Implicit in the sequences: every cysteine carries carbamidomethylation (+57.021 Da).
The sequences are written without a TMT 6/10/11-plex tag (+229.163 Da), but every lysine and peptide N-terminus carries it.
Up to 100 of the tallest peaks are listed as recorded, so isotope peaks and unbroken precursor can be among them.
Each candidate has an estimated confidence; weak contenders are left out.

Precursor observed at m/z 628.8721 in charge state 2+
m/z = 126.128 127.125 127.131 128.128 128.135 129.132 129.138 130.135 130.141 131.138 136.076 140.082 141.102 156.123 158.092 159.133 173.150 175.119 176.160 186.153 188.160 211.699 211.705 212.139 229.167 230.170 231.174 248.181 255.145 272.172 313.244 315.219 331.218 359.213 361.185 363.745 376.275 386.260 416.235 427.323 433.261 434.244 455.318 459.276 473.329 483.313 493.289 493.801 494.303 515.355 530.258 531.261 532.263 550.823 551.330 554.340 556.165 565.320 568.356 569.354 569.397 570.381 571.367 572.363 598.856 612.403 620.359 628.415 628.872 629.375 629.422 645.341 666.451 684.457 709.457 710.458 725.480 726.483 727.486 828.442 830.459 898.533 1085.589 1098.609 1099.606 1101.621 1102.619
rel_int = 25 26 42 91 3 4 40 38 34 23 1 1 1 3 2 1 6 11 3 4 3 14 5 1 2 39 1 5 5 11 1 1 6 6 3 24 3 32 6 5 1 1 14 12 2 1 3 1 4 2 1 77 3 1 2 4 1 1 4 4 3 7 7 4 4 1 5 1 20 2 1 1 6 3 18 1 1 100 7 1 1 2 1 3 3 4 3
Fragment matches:
y1 175.119
y2 272.172
y4 726.483
y4++ 363.745
y6 898.533
b1 359.213
b2 416.235
b3 531.261
b5++ 493.289
y1-NH3 158.092
y2-NH3 255.145
y3-NH3 612.403
y4-NH3 709.457
a1 331.218
parent-NH3++ 620.359
parent++ 628.872
int. PK-CO 427.323
int. PK 455.318
tag ion 230.170
reporter ion 126.128
reporter ion 127.125
reporter ion 127.131
reporter ion 128.128
reporter ion 128.135
reporter ion 129.132
reporter ion 129.138
reporter ion 130.135
reporter ion 130.141
reporter ion 131.138
tag ion M+1 231.174
b3 M+1 532.263
parent++ M+1 629.375
y4-NH3 M+1 710.458
y4 M+1 727.486
Rank 1: EGDPKPR, probability 90%
Error: +0.5 ppm
Explained intensity: 79%
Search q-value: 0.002
Protein match: LRP chaperone MESD (Mesd, Q9ERE7)
Position in protein: 203-209
Protein's organism: Mus musculus
Neutral mass: 1255.730 Da
Order not fixed by the main ion series: P4-K5

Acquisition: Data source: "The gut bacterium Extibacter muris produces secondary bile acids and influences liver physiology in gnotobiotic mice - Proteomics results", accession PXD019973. Sample species: Mus musculus. Liver lysed in urea/CHAPS buffer, desalted, TMT-10-plex labelled; nano-UPLC (C18, 150 min gradient) on Q Exactive HF; search against mouse UniProt in ProteomeDiscoverer 2.2. Experimental condition: material: liver. Digestion of the proteins employed trypsin. Analysis was carried out on Q Exactive HF.